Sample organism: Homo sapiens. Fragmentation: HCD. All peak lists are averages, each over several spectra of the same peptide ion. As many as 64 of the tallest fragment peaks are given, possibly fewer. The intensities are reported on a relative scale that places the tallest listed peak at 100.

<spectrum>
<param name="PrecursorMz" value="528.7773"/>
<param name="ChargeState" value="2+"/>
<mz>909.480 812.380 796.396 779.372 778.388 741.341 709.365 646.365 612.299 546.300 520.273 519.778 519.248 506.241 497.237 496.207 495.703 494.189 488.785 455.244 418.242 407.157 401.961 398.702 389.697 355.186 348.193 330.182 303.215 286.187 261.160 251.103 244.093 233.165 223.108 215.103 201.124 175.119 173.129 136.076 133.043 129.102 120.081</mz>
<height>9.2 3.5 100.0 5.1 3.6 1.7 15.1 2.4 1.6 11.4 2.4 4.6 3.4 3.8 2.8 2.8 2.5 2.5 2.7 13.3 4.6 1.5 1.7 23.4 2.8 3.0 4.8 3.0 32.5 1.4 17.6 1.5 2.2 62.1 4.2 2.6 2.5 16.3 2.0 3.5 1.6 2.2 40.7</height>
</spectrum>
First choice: FLSYQDKR
Estimated probability: 99%
Mods: none
Molecular formula: C48H73N13O14
Share of listed intensity explained: 92%
Protein: V-set and immunoglobulin domain-containing protein 8 (VSIG8, P0DPA2)
Protein positions: 77-84
Order not fixed by the main ion series: none
Peak assignments: 796.396 = y6, 233.165 = a2, 120.081 = imm F, 303.215 = y2, 398.702 = y6++, 261.160 = b2, 175.119 = y1, 709.365 = y5, 455.244 = y7++, 546.300 = y4, 909.480 = y7, 779.372 = y6-NH3, 348.193 = b3, 418.242 = y3, 519.778 = p-H2O++, 223.108 = internal-SY-CO, 778.388 = y6-H2O, 136.076 = imm Y, 330.182 = b3-H2O, 355.186 = y5++, 389.697 = y6-H2O++, 494.189 = internal-SYQD, 201.124 = internal-LS, 520.273 = p-H2O++ M+1, 244.093 = internal-QD, 173.129 = internal-LS-CO, 251.103 = internal-SY, 407.157 = internal-YQD, 286.187 = y2-NH3